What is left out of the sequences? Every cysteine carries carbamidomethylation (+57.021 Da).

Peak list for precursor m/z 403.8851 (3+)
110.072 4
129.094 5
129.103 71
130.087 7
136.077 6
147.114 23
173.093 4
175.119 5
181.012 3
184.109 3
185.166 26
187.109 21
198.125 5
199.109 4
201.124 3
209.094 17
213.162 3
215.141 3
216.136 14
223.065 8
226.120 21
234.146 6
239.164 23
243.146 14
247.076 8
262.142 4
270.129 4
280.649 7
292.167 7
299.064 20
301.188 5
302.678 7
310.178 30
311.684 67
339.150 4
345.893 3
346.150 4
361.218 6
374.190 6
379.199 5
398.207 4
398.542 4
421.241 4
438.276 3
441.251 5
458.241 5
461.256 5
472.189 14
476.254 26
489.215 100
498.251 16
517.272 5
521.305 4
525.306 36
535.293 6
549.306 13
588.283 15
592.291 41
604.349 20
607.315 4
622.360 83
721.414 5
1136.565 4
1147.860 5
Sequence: NKMDVPSKYK
Reliability: 99%
Modified residues: none
Molecular formula: C53H88N14O16S
Calculated mass: 1208.6223 Da
Precursor error: +9.2 ppm
Matched intensity: 66%
Backbone bonds with an ion: 8 of 9
Protein's organism: Homo sapiens
Observed mass: 1208.633 Da
Order taken from the database: N1-K2
Annotation:
m/z 129.10: y1-H2O
m/z 130.09: y1-NH3
m/z 136.08: imm. Y
m/z 147.11: y1
m/z 198.13: int. SK-H2O
m/z 216.14: int. SK
m/z 226.12: b2-NH3
m/z 243.15: b2
m/z 247.08: int. MD
m/z 292.17: y2-H2O
m/z 302.68: y5-H2O^2+
m/z 310.18: y2
m/z 311.68: y5^2+
m/z 361.22: y6^2+
m/z 374.19: b3
m/z 379.20: int. SKY
m/z 398.21: prec-NH3^3+
m/z 398.54: prec-NH3^3+ isotope
m/z 438.28: y3
m/z 472.19: b4-NH3
m/z 476.25: int. PSKY
m/z 489.22: b4
m/z 525.31: y4
m/z 588.28: b5
m/z 604.35: y5-H2O
m/z 622.36: y5

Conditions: The sample was prepared from Homo sapiens. enzyme=trypsin. Fragmentation was carried out by HCD.